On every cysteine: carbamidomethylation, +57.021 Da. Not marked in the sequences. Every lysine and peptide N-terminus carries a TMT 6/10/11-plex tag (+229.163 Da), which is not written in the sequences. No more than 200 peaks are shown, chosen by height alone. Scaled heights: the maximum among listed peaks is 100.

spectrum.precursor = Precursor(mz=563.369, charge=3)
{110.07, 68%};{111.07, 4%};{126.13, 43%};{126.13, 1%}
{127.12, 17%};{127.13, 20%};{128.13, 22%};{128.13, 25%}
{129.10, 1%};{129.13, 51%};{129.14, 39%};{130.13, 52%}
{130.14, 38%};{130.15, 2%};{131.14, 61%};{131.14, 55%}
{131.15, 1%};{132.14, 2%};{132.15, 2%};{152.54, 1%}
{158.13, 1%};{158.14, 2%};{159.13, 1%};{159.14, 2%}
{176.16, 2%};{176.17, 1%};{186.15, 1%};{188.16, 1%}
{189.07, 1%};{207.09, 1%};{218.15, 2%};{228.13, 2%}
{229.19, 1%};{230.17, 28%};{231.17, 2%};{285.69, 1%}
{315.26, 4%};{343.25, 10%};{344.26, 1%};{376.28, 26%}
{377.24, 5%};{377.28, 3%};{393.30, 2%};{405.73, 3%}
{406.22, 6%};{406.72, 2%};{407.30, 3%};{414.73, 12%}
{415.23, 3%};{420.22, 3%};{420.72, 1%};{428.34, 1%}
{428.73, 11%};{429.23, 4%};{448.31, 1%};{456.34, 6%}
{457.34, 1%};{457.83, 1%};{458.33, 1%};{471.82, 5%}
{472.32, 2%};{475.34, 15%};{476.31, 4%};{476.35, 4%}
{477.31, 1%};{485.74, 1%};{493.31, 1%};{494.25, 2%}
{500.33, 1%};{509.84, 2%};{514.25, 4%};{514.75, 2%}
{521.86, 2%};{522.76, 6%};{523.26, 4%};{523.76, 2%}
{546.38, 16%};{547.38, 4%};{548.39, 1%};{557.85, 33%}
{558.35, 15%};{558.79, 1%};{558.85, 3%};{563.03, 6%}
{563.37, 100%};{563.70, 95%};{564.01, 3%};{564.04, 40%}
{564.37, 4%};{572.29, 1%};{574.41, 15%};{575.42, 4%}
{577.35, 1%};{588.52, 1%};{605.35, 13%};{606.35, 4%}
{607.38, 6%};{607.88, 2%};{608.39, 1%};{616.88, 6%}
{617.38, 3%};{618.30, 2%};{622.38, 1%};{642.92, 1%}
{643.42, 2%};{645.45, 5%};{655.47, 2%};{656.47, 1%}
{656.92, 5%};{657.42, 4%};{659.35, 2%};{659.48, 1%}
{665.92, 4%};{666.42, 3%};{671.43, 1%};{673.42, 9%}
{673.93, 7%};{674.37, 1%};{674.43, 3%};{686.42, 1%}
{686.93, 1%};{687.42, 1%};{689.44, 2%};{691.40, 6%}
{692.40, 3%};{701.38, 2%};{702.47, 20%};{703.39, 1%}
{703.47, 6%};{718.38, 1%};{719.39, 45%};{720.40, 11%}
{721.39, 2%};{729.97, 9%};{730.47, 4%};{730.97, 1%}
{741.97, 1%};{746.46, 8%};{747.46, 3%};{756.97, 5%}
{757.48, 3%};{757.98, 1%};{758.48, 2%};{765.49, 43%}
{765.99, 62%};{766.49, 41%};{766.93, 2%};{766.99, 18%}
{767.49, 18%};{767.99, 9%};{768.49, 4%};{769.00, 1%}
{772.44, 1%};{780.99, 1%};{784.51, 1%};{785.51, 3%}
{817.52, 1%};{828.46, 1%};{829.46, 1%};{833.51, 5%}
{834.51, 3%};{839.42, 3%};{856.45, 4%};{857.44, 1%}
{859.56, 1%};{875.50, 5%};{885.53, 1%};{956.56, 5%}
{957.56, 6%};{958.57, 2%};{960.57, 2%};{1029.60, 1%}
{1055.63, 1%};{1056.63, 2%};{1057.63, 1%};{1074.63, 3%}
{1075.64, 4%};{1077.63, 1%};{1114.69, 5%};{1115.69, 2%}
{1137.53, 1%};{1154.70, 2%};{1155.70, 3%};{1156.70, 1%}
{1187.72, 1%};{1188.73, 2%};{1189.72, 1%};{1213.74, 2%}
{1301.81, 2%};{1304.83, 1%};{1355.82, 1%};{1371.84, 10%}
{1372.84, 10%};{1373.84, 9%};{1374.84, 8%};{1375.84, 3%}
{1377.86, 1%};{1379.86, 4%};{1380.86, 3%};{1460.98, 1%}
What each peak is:
y1 +K: 376.28
y2 +V: 475.34
y3 +V: 574.41
y4 +D: 689.44
y5 +G: 746.46
y6 +E: 875.50
y7 2+ +K: 616.88
y8 2+ +I: 673.42
b1 +L: 343.25
b2 +I: 456.34
b3 2+ +K: 407.30
b4 2+ +E: 471.82
b5 2+ +G: 500.33
b6 +D: 1114.69
b6 2+: 557.85
b7 +V: 1213.74
b7 2+: 607.38
b8 2+ +V: 656.92
y4-H2O: 671.43
a1: 315.26
a2: 428.34
precursor 3+: 563.37
internal KEGD: 659.35
whole tag: 230.17
tag reporter: 126.13
tag reporter: 126.13
tag reporter: 127.12
tag reporter: 127.13
tag reporter: 128.13
tag reporter: 128.13
tag reporter: 129.13
tag reporter: 129.14
tag reporter: 130.13
tag reporter: 130.14
tag reporter: 130.15
tag reporter: 131.14
tag reporter: 131.14
tag reporter: 131.15
tag reporter 13C: 132.14
tag reporter 13C: 132.15
whole tag 13C: 231.17
b1 13C: 344.26
y1 13C: 377.28
b2 13C: 457.34
b4 2+ 13C: 472.32
y2 13C: 476.35
b6 2+ 13C: 558.35
b6 2+ 13C2: 558.85
precursor 3+ 13C: 563.70
precursor 3+ 13C2: 564.04
precursor 3+ 13C3: 564.37
y3 13C: 575.42
b7 2+ 13C: 607.88
y7 2+ 13C: 617.38
b8 2+ 13C: 657.42
y8 2+ 13C: 673.93
y8 2+ 13C2: 674.43
y5 13C: 747.46
b6 13C: 1115.69
Best match: LIKEGDVVK (0.99)
Mods: only the fixed ones | Molecular formula: C69[13C]12H141N14[15N]3O20 | Bond coverage: 8 of 8 | From protein: ATP synthase F(1) complex subunit alpha, mitochondrial (Atp5f1a, Q03265) | Location: 124-132 | Taxon: Mus musculus | Measured neutral mass: 1687.085 Da | Order taken from the database: none
Probably co-isolated: FVENHMGVAVK, 3+, precursor 563.66. Ions: b2 476.31, y3 546.38, b3 605.35, y4 645.45, y5 702.47, b4 719.39, y6 833.51, b5 856.45

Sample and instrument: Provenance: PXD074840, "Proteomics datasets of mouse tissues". Organism(s): Mus musculus. The sample: strain: C57BL/6N; sex: male and female mixed in TMT set. The sample was digested using trypsin. MS2 spectra: HCD, acquired on Orbitrap Exploris 240.